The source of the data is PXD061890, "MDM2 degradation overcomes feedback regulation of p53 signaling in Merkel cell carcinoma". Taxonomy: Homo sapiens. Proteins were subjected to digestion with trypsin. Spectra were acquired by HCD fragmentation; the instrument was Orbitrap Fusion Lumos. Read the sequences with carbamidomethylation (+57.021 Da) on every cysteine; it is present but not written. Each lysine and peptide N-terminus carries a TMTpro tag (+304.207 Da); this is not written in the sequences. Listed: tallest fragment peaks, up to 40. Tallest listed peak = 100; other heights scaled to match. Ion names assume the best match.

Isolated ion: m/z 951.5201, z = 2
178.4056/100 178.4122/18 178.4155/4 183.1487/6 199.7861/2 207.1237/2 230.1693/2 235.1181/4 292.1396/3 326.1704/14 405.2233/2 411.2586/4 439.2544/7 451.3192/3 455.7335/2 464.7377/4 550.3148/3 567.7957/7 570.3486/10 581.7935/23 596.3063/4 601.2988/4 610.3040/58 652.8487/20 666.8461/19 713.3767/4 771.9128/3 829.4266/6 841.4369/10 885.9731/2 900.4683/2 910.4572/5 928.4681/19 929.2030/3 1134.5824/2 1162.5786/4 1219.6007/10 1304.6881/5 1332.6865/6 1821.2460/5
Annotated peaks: 570.35 -> y5, 550.31 -> b3, 713.38 -> b4, 841.44 -> b5, 928.47 -> b6, 1162.58 -> b8, 581.79 -> b8²⁺, 1219.60 -> b9, 610.30 -> b9²⁺, 1332.69 -> b10, 666.85 -> b10²⁺, 771.91 -> b12²⁺, 829.43 -> b13²⁺, 885.97 -> b14²⁺, 910.46 -> b6-H2O, 601.30 -> b9-H2O²⁺, 900.47 -> a6, 1134.58 -> a8, 1304.69 -> a10, 207.12 -> internal PH-CO, 235.12 -> internal PH, 292.14 -> internal PHG, 326.17 -> internal PID, 405.22 -> internal PHGI, 439.25 -> internal IPID
Call: GTSYQSPHGIPIDLL
Confidence: 99%
Share of listed intensity explained: 55%
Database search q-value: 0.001
Specificity: one end was not made by the enzyme